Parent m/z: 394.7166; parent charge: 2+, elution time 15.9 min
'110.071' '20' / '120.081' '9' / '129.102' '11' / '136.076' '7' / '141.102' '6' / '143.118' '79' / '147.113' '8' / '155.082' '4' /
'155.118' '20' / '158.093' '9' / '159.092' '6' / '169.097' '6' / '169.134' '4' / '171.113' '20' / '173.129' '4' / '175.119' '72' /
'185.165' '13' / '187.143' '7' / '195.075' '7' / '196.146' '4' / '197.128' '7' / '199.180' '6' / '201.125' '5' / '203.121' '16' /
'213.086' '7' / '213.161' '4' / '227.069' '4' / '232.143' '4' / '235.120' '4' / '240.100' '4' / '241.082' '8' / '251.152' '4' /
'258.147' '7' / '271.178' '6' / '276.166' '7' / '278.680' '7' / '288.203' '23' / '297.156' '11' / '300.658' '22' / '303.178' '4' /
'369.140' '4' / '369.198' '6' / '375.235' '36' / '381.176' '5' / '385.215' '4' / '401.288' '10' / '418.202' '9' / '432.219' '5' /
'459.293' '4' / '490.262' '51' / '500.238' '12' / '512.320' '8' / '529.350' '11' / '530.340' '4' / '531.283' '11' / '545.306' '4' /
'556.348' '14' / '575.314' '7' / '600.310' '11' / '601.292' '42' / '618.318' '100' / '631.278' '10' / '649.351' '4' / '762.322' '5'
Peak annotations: 618.318 y5 | 143.118 a2 | 175.119 y1 | 490.262 y4 | 601.292 y5-NH3 | 375.235 y3 | 288.203 y2 | 300.658 y5-H2O++ | 171.113 b2 | 600.310 y5-H2O | 158.093 y1-NH3 | 271.178 a3 | 201.125 internal SI | 173.129 internal SI-CO
Candidate: GLQDSIR (very likely) or VASLEGGR (long shot)
Another sequence also explains some of the peaks.
Molecular formula: C32H57N11O12
Mass error: -0.2 ppm
Share of listed intensity explained: 56%
Bonds covered: 5 of 6

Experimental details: Species: Bos taurus. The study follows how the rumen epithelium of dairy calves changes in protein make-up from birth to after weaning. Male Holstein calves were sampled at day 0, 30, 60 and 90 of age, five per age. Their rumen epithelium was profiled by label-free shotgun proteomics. The sample: strain: Holstein; material: rumen epithelium. Digestion was done with trypsin. Tandem mass spectra were obtained on Q Exactive HF by means of HCD fragmentation.